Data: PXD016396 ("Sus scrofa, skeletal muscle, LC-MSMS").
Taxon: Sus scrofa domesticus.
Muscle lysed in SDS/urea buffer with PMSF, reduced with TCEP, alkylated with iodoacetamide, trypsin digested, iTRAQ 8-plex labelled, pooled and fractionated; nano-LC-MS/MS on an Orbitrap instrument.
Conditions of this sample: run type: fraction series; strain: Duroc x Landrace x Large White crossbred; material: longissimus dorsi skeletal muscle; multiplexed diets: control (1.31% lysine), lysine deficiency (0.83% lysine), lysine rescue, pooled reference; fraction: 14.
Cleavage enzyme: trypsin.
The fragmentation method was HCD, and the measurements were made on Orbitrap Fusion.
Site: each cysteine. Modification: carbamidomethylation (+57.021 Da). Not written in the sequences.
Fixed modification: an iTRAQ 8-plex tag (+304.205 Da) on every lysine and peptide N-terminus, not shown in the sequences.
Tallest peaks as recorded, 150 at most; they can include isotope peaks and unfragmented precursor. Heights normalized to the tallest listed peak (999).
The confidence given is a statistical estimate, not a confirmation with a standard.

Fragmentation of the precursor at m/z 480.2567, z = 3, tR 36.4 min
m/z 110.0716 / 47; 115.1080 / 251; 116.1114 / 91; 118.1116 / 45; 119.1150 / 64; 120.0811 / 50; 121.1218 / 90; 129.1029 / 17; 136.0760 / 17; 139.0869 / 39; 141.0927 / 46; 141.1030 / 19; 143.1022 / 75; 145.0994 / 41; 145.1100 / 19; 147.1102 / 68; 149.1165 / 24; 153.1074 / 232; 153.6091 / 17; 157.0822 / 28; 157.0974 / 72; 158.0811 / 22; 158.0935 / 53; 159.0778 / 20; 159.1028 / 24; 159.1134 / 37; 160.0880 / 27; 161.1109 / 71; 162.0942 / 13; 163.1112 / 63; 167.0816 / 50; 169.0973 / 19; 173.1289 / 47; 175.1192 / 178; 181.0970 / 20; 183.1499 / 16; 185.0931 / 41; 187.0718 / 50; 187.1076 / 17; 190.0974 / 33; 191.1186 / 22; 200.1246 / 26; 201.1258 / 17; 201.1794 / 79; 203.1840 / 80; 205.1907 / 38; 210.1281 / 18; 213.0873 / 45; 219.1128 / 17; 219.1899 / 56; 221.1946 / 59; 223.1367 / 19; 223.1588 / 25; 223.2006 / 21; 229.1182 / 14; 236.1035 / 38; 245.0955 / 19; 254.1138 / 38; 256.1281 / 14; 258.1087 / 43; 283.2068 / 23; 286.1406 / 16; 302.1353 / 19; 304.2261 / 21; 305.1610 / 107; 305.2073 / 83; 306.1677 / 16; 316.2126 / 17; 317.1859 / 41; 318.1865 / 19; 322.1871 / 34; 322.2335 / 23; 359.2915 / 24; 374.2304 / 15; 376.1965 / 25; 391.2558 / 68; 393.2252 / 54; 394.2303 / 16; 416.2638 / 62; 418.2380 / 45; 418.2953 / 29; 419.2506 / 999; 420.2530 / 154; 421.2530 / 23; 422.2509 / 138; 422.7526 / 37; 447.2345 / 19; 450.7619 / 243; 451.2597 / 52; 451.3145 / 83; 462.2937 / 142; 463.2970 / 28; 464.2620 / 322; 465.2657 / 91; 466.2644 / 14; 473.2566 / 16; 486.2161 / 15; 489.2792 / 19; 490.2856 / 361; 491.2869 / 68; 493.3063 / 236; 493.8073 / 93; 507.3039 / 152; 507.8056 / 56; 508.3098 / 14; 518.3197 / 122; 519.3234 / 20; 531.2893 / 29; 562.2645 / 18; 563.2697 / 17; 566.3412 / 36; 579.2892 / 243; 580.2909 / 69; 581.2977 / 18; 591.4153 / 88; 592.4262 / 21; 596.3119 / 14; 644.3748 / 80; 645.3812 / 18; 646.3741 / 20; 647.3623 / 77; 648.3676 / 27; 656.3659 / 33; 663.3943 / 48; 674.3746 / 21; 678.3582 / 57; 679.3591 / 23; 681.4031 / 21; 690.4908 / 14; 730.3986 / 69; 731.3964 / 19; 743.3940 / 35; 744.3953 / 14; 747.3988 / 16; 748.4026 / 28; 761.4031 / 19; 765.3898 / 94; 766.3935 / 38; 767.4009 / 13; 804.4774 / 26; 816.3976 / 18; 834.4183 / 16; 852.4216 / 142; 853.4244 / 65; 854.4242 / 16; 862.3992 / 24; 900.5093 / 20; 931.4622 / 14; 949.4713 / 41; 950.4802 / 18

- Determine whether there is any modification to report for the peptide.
  No, there is none to report.

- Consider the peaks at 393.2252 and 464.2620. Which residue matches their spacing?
  The gap amounts to 71.0368; the matching residue is alanine (A) at residue mass 71.0371.

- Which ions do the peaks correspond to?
  y1 (175.1192) | y2 (322.1871) | y3 (393.2252) | y4 (464.2620) | y5 (579.2892) | y6 (678.3582) | y7 (765.3898) | y8 (852.4216) | y9 (949.4713) | b4 (674.3746) | b5 (761.4031) | y1-NH3 (158.0935) | y2-NH3 (305.1610) | y3-NH3 (376.1965) | y4-NH3 (447.2345) | y5-NH3 (562.2645) | y8-H2O (834.4183) | y9-H2O (931.4622) | b4-H2O (656.3659) | b5-H2O (743.3940) | a2 (462.2937) | AP-CO internal (141.1030) | PS-CO internal (157.0974) | DA-CO internal (159.0778) | SV-CO internal (159.1134) | PS-H2O internal (167.0816) | AP internal (169.0973) | PS internal (185.0931) | DA internal (187.0718) | SV internal (187.1076) | AF-CO internal (191.1186) | AF internal (219.1128) | APS internal (256.1281) | DAA internal (258.1087) | VDA internal (286.1406) | SVD internal (302.1353) | PSSVD internal (486.2161) | reporter (115.1080) | reporter (116.1114) | reporter (118.1116) | reporter (119.1150) | reporter (121.1218) | y2-NH3 13C (306.1677) | y3 13C (394.2303) | a2 13C (463.2970) | y4 13C (465.2657) | y4 13C2 (466.2644) | y5 13C (580.2909) | y5 13C2 (581.2977) | y6 13C (679.3591) | b5-H2O 13C (744.3953) | y7 13C (766.3935) | y7 13C2 (767.4009) | y8 13C (853.4244) | y8 13C2 (854.4242) | y9 13C (950.4802)

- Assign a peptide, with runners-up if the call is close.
  NAPSSVDAAFR
Match probability: 99%

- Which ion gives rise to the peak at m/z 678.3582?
  At m/z 678.3582 the ion is y6, which denotes the last 6 residues (VDAAFR), charge 1+.

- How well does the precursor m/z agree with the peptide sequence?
  Error -2.5 ppm vs. calculated m/z 480.2579.